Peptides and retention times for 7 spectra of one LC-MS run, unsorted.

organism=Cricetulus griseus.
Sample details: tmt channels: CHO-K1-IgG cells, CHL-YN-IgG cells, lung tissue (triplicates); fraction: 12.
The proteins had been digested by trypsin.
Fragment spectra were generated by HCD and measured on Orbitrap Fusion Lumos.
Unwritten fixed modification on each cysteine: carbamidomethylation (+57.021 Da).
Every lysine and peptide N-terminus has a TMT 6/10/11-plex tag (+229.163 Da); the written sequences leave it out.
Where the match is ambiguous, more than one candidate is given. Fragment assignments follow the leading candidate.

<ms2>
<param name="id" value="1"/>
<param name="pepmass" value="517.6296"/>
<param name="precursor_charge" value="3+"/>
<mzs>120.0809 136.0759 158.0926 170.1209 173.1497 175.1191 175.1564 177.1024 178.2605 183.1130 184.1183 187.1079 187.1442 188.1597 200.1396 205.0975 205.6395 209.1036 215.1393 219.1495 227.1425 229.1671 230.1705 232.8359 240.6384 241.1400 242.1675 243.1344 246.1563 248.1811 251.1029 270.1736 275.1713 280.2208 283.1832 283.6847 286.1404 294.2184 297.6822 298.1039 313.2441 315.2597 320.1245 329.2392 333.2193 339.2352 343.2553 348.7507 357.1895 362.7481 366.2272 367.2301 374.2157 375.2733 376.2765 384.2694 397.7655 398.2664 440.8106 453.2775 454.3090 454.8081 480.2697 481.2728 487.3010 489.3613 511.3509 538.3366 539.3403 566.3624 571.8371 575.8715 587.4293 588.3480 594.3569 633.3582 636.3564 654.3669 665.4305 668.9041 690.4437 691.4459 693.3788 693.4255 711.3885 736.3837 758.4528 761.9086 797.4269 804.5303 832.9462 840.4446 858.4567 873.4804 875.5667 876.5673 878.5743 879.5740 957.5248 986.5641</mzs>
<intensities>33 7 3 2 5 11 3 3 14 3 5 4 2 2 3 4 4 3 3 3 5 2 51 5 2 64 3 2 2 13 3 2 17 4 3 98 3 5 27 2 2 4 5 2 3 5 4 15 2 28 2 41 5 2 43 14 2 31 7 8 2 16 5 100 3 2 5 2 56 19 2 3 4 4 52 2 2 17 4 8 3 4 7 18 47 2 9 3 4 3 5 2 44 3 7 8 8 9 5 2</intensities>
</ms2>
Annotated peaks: 120.0809 (imm F), 136.0759 (imm Y), 177.1024 (int. FG-CO), 184.1183 (b1++), 205.0975 (int. FG), 230.1705 (whole tag), 241.1400 (b2++), 270.1736 (y2++), 297.6822 (b3++), 320.1245 (int. FGD), 339.2352 (a1+), 367.2301 (b1+), 376.2765 (y1+), 453.2775 (a2+), 481.2728 (b2+), 539.3403 (y2+), 566.3624 (a3+), 594.3569 (b3+), 636.3564 (y3-H2O+), 654.3669 (y3+), 665.4305 (a4+), 693.3788 (y4-H2O+), 693.4255 (b4+), 711.3885 (y4+), 840.4446 (y5-H2O+), 858.4567 (y5+), 957.5248 (y6+)
Match: HNIVFGDYK [almost certain, 99%]
RT (min): 51.2

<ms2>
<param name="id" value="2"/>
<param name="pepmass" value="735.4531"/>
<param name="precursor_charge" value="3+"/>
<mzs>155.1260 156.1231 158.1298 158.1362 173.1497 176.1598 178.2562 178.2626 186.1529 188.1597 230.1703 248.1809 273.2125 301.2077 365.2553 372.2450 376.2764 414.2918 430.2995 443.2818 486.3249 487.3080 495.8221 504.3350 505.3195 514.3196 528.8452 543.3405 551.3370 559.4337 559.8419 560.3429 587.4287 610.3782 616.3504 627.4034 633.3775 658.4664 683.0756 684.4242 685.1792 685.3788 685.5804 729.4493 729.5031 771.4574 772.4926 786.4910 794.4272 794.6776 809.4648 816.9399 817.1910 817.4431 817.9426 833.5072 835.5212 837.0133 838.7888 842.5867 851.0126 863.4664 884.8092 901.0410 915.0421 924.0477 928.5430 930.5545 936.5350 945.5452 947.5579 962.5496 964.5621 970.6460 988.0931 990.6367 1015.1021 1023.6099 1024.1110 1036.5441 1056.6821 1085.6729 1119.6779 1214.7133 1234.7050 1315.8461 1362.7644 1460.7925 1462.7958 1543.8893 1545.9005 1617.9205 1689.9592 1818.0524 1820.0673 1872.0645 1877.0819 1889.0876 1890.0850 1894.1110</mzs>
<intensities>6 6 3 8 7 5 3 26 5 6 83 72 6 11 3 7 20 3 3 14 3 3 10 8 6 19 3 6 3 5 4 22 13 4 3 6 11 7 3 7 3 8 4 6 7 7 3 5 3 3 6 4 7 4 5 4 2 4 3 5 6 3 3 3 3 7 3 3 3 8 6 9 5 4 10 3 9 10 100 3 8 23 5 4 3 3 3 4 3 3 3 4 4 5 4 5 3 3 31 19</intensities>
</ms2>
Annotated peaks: 230.1703 (whole tag), 365.2553 (b3++), 376.2764 (y1+), 486.3249 (y2-H2O+), 487.3080 (y2-NH3+), 495.8221 (y4++), 504.3350 (y2+), 543.3405 (b6++), 551.3370 (y5-H2O++), 559.4337 (a1+), 560.3429 (y5++), 587.4287 (b1+), 616.3504 (y3-NH3+), 633.3775 (y3+), 658.4664 (b2+), 729.4493 (prec-H2O+++), 729.5031 (b3+), 786.4910 (b8++), 809.4648 (y10++), 842.5867 (b4+), 851.0126 (b9++), 915.0421 (b10++), 970.6460 (b5+), 990.6367 (y4+), 1085.6729 (b6+), 1119.6779 (y5+), 1214.7133 (b7+), 1234.7050 (y6+), 1362.7644 (y7+), 1617.9205 (y10+)
Match: KAALQDEKEQK [almost certain, 99%]
RT (min): 36.3

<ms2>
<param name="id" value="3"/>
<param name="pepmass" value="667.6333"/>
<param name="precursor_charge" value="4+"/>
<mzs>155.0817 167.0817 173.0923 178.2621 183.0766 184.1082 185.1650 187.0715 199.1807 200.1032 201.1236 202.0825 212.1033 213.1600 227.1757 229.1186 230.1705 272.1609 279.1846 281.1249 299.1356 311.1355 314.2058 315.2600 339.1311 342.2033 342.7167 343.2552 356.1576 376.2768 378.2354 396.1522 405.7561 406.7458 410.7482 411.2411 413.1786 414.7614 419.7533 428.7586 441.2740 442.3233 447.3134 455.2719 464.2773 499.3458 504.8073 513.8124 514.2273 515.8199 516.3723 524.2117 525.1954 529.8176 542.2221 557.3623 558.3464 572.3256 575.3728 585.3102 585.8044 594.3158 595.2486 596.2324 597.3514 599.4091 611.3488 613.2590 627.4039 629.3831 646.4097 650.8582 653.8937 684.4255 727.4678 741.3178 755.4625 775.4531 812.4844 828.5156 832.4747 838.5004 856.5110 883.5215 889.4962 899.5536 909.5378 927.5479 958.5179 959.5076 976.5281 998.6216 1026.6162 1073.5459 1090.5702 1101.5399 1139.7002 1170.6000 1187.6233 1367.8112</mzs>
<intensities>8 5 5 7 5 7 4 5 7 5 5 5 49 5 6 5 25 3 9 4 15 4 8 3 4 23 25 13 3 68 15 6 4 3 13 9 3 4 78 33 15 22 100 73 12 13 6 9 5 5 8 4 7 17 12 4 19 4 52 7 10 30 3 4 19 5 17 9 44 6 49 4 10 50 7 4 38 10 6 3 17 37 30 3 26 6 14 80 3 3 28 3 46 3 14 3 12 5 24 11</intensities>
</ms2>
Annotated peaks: 155.0817 (int. AT-H2O), 173.0923 (int. AT), 184.1082 (int. PN-CO), 185.1650 (int. VL-CO), 187.0715 (int. GE), 199.1807 (int. LL-CO), 200.1032 (int. AQ), 201.1236 (int. LD-CO), 202.0825 (int. NS), 212.1033 (int. PN), 213.1600 (int. VL), 227.1757 (int. LL), 229.1186 (int. LD), 230.1705 (whole tag), 272.1609 (int. TAV), 281.1249 (int. PNS-H2O), 299.1356 (int. PNS), 315.2600 (a1+), 342.2033 (int. LLD), 343.2552 (b1+), 356.1576 (int. PNSG), 376.2768 (y1+), 413.1786 (int. PNSGG), 441.2740 (int. VLLD), 442.3233 (b2+), 447.3134 (y2+), 499.3458 (b3+), 542.2221 (int. PNSGGE), 557.3623 (y3-H2O+), 558.3464 (y3-NH3+), 575.3728 (y3+), 585.3102 (y10-H2O++), 585.8044 (y10-NH3++), 594.3158 (y10++), 599.4091 (a4+), 627.4039 (b4+), 629.3831 (y4-NH3+), 646.4097 (y4+), 650.8582 (y11++), 684.4255 (b5+), 727.4678 (a6+), 755.4625 (b6+), 775.4531 (y5+), 828.5156 (a7+), 832.4747 (y6+), 838.5004 (b7-H2O+), 856.5110 (b7+), 889.4962 (y7+), 899.5536 (a8+), 909.5378 (b8-H2O+), 927.5479 (b8+), 958.5179 (y8-H2O+), 959.5076 (y8-NH3+), 976.5281 (y8+), 998.6216 (a9+), 1026.6162 (b9+), 1073.5459 (y9-NH3+), 1090.5702 (y9+), 1139.7002 (b10+), 1170.6000 (y10-NH3+), 1187.6233 (y10+), 1367.8112 (b12+)
Match: LVGQGATAVLLDLPNSGGEAQAK [almost certain, 99%]
RT (min): 68.3

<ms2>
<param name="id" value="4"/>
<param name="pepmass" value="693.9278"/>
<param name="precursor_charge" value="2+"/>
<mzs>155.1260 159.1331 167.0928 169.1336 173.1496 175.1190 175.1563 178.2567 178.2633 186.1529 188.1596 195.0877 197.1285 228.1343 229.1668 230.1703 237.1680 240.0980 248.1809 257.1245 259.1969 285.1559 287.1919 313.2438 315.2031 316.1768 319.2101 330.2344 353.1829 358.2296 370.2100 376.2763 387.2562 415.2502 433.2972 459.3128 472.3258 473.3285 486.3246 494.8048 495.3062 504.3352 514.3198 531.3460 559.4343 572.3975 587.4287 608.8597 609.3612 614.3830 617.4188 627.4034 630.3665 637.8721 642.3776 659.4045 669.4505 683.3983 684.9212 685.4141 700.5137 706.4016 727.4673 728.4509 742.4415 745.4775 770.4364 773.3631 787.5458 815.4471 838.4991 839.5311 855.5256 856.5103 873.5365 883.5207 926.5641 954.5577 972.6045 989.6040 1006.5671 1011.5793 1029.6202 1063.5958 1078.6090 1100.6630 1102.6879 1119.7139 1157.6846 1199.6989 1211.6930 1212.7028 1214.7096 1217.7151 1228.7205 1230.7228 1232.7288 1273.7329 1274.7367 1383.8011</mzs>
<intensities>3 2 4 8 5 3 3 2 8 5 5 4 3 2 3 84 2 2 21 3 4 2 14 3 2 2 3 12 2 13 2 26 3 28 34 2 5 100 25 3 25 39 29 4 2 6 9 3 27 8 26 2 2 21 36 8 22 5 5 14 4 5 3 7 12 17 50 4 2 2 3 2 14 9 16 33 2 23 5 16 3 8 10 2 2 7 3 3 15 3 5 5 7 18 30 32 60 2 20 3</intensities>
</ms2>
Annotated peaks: 228.1343 (int. AGV), 230.1703 (whole tag), 259.1969 (a1+), 285.1559 (int. GVQ), 287.1919 (b1+), 330.2344 (a2+), 358.2296 (b2+), 370.2100 (int. QQL), 376.2763 (y1+), 387.2562 (a3+), 415.2502 (b3+), 433.2972 (y2+), 486.3246 (y3-H2O+), 504.3352 (y3+), 514.3198 (b4+), 614.3830 (a5+), 617.4188 (y4+), 642.3776 (b5+), 684.9212 (prec-H2O++), 685.4141 (prec-NH3++), 728.4509 (y5-NH3+), 742.4415 (a6+), 745.4775 (y5+), 770.4364 (b6+), 855.5256 (a7+), 856.5103 (y6-NH3+), 873.5365 (y6+), 883.5207 (b7+), 926.5641 (a8+), 954.5577 (b8+), 972.6045 (y7+), 1011.5793 (b9+), 1029.6202 (y8+), 1100.6630 (y9+)
Match: GAGVQQLAGK [almost certain, 99%]
RT (min): 42.5

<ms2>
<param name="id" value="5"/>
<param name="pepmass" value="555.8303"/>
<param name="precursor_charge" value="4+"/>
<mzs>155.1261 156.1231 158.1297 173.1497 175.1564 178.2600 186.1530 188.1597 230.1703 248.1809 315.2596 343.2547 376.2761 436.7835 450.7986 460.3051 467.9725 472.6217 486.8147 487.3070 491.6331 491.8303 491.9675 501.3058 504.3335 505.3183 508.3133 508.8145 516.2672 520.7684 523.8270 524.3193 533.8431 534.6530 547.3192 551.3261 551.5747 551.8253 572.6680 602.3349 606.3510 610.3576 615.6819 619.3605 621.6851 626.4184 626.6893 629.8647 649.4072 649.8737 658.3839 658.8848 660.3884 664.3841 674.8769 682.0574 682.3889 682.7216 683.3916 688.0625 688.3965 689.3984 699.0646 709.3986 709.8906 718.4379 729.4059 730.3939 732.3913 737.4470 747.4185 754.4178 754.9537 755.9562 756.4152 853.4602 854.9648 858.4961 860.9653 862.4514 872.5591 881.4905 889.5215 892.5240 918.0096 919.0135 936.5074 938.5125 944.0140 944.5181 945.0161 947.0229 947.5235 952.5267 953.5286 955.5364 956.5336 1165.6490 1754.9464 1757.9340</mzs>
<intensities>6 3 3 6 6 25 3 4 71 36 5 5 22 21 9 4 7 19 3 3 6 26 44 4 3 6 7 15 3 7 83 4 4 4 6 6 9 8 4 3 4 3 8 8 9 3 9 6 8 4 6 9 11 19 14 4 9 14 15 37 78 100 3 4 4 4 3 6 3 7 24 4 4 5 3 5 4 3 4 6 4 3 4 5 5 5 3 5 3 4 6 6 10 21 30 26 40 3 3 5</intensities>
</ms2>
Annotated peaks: 230.1703 (whole tag), 315.2596 (a1+), 343.2547 (b1+), 376.2761 (y1+), 436.7835 (b4++), 487.3070 (y2-H2O+), 491.9675 (b7+++), 501.3058 (b5++), 505.3183 (y2+), 534.6530 (b8+++), 551.3261 (prec-H2O++++), 551.5747 (prec-NH3++++), 551.8253 (prec-NH3++++ 13C), 572.6680 (b9+++), 602.3349 (y3-NH3+), 610.3576 (y6++), 615.6819 (b10+++), 619.3605 (y3+), 626.6893 (y10+++), 674.8769 (y7++), 729.4059 (y4-H2O+), 730.3939 (y4-NH3+), 732.3913 (y8++), 737.4470 (b7++), 747.4185 (y4+), 858.4961 (b9++), 862.4514 (y5+), 872.5591 (b4+)
Match: LGKDEKDQNEK [almost certain, 99%]
RT (min): 33.6

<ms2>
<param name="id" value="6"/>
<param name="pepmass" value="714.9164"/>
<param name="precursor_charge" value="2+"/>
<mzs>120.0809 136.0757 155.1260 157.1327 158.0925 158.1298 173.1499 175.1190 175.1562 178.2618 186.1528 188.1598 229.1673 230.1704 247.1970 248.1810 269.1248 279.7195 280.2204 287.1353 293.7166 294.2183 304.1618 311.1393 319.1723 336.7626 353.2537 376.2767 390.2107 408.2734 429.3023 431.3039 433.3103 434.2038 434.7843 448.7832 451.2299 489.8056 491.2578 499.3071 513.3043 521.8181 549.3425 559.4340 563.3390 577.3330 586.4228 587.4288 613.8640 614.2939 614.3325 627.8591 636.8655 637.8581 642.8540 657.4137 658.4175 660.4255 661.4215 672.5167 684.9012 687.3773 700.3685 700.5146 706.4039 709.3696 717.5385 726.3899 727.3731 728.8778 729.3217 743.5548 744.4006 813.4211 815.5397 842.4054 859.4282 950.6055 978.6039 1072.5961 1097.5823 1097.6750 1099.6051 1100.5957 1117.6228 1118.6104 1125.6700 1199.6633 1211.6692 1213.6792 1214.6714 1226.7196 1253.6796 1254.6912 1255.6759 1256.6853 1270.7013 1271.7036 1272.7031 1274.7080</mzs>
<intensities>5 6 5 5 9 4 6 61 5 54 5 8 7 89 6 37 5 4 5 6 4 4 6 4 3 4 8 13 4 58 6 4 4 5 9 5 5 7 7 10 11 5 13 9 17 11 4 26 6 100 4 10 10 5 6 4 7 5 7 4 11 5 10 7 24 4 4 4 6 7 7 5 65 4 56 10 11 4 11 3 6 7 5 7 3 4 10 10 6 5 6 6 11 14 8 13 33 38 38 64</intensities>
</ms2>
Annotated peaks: 120.0809 (imm F), 136.0757 (imm Y), 158.0925 (y1-NH3+), 175.1190 (y1+), 230.1704 (whole tag), 287.1353 (y2-NH3+), 304.1618 (y2+), 434.2038 (y3-NH3+), 451.2299 (y3+), 489.8056 (b4++), 559.4340 (a1+), 563.3390 (b5++), 587.4288 (b1+), 614.2939 (y4+), 627.8591 (b6++), 672.5167 (a2+), 700.5146 (b2+), 706.4039 (prec-NH3++), 729.3217 (y5+), 815.5397 (b3+), 842.4054 (y6+), 950.6055 (a4+), 978.6039 (b4+), 1097.6750 (a5+), 1125.6700 (b5+)
Match: KIDYFER [almost certain, 99%]
RT (min): 48.7

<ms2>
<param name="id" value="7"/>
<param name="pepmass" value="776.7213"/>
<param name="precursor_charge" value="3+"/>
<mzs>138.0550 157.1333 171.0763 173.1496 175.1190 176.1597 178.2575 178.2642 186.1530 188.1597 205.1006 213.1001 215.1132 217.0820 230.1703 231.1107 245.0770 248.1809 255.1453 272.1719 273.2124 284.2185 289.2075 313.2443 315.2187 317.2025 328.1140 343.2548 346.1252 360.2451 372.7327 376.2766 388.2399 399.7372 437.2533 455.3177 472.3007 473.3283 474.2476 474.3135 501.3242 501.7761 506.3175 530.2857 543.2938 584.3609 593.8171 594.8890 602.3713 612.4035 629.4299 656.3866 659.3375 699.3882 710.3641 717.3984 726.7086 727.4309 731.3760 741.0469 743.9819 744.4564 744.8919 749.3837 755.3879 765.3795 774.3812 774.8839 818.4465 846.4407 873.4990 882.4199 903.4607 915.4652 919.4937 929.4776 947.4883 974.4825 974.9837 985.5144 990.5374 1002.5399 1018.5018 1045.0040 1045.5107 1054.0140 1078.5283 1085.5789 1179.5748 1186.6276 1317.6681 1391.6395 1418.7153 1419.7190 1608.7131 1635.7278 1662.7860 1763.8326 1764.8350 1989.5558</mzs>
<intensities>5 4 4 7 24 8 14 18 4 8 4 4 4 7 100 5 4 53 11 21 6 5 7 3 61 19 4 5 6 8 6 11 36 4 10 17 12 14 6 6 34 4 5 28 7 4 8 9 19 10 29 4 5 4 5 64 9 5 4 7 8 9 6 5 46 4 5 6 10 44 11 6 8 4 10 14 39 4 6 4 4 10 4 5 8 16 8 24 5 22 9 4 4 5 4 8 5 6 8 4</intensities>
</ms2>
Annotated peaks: 175.1190 (y1+), 217.0820 (int. TD), 230.1703 (whole tag), 245.0770 (int. DE), 255.1453 (y2-NH3+), 272.1719 (y2+), 289.2075 (a1+), 315.2187 (y3++), 317.2025 (b1+), 328.1140 (int. TDE-H2O), 346.1252 (int. TDE), 360.2451 (a2+), 372.7327 (y4++), 388.2399 (b2+), 437.2533 (y5++), 455.3177 (int. KP), 473.3283 (a3+), 501.3242 (b3+), 501.7761 (y6++), 584.3609 (b4-H2O+), 602.3713 (b4+), 612.4035 (y3-NH3+), 629.4299 (y3+), 699.3882 (b5-H2O+), 717.3984 (b5+), 727.4309 (y4-NH3+), 731.3760 (int. EEDK), 744.4564 (y4+), 755.3879 (prec-CH4SO+++), 818.4465 (a6+), 846.4407 (b6+), 873.4990 (y5+), 919.4937 (a7+), 929.4776 (b7-H2O+), 947.4883 (b7+), 985.5144 (y6-NH3+), 1002.5399 (y6+), 1078.5283 (b8+), 1085.5789 (y7-CH4SO+), 1179.5748 (b9+), 1186.6276 (y8-CH4SO+), 1317.6681 (y9-CH4SO+), 1418.7153 (y10-CH4SO+), 1419.7190 (y10-CH4SO+ 13C), 1635.7278 (b13-CH4SO+), 1662.7860 (y12-CH4SO+), 1763.8326 (y13-CH4SO+), 1764.8350 (y13-CH4SO+ 13C)
Match: SAITDETMTM[Oxidation]EEDKPR [almost certain, 98%]
RT (min): 43.1